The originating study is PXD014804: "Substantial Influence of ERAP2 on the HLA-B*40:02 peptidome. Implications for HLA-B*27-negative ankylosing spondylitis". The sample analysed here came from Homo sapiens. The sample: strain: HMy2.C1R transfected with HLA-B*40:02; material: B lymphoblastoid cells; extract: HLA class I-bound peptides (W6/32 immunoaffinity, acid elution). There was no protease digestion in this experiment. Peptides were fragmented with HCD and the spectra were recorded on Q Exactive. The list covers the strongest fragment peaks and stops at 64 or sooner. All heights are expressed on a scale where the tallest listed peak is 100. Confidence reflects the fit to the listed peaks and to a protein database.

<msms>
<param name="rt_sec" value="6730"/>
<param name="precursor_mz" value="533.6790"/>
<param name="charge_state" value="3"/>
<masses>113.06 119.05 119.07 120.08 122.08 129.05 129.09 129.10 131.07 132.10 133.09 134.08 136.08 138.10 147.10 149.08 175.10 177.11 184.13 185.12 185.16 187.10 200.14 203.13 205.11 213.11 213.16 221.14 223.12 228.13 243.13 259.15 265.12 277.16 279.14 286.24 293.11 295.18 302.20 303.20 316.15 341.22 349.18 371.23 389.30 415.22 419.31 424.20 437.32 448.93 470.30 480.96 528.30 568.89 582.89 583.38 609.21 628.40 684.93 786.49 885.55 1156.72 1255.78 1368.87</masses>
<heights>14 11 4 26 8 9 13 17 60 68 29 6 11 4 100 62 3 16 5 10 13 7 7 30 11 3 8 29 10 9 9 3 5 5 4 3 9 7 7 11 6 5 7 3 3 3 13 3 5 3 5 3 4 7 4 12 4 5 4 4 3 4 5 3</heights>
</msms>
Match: VLKEIKILNIFGVI (highly likely)
Modifications: none
Elemental formula: C78H135N17O18
Mass error: -1.2 ppm
Bonds covered: 6 of 13
From protein: Transferrin receptor protein 1 (TFRC, P02786)
Location: 380-393
Measured neutral mass: 1598.015 Da
Fragment ions: 132.10 is y1, 120.08 is immonium F, 185.16 is a2, 583.38 is b5, 213.16 is b2, 470.30 is b4, 582.89 is b10 2+, 684.93 is b12 2+, 1368.87 is b12